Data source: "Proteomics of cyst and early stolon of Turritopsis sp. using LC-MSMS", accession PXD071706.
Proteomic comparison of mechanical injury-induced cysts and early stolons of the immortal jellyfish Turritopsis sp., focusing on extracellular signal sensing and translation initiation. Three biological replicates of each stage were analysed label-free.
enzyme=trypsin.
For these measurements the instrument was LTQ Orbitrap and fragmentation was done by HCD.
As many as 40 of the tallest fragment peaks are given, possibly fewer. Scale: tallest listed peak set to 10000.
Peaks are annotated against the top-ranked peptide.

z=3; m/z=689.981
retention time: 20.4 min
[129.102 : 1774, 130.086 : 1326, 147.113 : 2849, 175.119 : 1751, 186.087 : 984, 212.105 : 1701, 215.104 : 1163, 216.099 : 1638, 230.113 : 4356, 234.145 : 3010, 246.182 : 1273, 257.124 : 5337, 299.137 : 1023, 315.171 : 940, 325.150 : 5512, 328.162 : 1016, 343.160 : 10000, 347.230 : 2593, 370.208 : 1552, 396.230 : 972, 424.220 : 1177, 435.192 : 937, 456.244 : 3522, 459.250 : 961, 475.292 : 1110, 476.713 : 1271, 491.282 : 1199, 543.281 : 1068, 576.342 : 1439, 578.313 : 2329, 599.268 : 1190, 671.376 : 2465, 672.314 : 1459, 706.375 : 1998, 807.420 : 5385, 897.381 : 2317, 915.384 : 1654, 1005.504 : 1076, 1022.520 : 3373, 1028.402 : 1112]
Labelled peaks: 129.102 -> y1-H2O, 130.086 -> y1-NH3, 147.113 -> y1, 216.099 -> ASG internal, 246.182 -> y2, 347.230 -> y3, 491.282 -> y5, 578.313 -> y6, 706.375 -> y7, 807.420 -> y8, 897.381 -> b11-H2O, 915.384 -> b11, 1022.520 -> y10, 1028.402 -> b12-H2O
ID: TPASGANGDGSMSQTQSGSTVK
Assignment confidence: 0.90
Also possible: none close
Calculated monoisotopic mass: 2066.9175 Da
Backbone bonds with an ion: 9 of 21
Residues whose order the peaks leave open: T1-S11, S13-Q14, G18-S19